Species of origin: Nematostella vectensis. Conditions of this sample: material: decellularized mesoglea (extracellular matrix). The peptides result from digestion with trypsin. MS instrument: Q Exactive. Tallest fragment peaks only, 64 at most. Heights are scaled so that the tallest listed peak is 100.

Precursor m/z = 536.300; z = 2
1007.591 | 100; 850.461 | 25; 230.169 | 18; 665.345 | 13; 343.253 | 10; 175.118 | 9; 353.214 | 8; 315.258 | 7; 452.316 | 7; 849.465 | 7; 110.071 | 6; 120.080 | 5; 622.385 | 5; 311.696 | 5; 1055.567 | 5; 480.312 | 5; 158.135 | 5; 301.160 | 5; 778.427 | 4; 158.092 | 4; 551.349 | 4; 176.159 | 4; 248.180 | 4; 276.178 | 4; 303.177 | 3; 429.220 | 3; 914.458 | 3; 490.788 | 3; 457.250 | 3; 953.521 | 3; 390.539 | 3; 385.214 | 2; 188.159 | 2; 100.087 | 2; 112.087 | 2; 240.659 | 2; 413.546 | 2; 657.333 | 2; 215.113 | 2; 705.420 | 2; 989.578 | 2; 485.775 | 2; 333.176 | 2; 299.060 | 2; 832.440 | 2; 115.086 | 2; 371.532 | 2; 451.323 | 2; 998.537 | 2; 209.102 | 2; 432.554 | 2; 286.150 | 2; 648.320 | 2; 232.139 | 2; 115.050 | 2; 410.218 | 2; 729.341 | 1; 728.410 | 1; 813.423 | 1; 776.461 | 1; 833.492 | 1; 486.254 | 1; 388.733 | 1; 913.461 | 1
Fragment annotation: y1 (175.12), y2 (232.14), y3 (303.18), y7 (729.34), b1 (343.25), b2 (480.31), b3 (551.35), b4 (622.39), b4^2 (311.70), b5^2 (385.21), y1-17 (158.09), y2-17 (215.11), y3-17 (286.15), y5-64 (457.25), y7-64 (665.35), b5-64 (705.42), b6-64 (776.46), a1 (315.26), a2 (452.32), Imm-H (110.07), Imm-R-17 (112.09), tag ion (230.17)
Putative IDs:
1. (tmt)-LHAAM(ox)AGR, probability 99%
Calculated mass: 1070.5858 Da
Bonds covered: 7 of 7
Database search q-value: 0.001
From protein: EF-hand domain-containing protein (NEMVEDRAFT_v1g131227, A7STK5)
Location: 30-37
Taxon: Nematostella vectensis
Neutral mass: 1070.585 Da
Stretches of unproven order: none